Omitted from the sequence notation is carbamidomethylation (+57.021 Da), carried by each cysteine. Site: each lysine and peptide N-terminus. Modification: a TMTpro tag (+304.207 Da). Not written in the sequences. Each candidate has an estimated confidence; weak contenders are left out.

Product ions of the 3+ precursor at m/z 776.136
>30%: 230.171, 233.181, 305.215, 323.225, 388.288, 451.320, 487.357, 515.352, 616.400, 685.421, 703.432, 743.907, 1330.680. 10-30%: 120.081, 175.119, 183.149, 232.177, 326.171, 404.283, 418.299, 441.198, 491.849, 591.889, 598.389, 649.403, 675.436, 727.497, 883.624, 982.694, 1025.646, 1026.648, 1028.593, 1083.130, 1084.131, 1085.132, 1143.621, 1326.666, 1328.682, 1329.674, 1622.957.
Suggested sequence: PLTSPLDDAEVKK at M+1, 90%; else LPTGDLQDEGKLK, 5%
Mods: only the fixed ones | Molecular formula: C86[13C]21H180N18[15N]6O31 | Intensity explained: 58% | Measured neutral mass: 2325.386 Da (M+1 peak) | Order taken from the database: P1-L2, P5-D7, A9-E10
Peaks accounted for under the best match:
305.22: intact tag
326.17: int. PLD
441.20: int. PLDD
451.32: y1
487.36: a2
491.85: y3++
515.35: b2
591.89: y5++
598.39: b3-H2O
616.40: b3
649.40: y6++
675.44: a4
685.42: b4-H2O
703.43: b4
883.62: y2
982.69: y3
1028.59: b7
1143.62: b8
1622.96: y9

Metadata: The biological material was derived from Rattus norvegicus. Sample conditions: material: whole brain. The sample was digested using trypsin. Peptides were fragmented with HCD and the spectra were recorded on Orbitrap Fusion.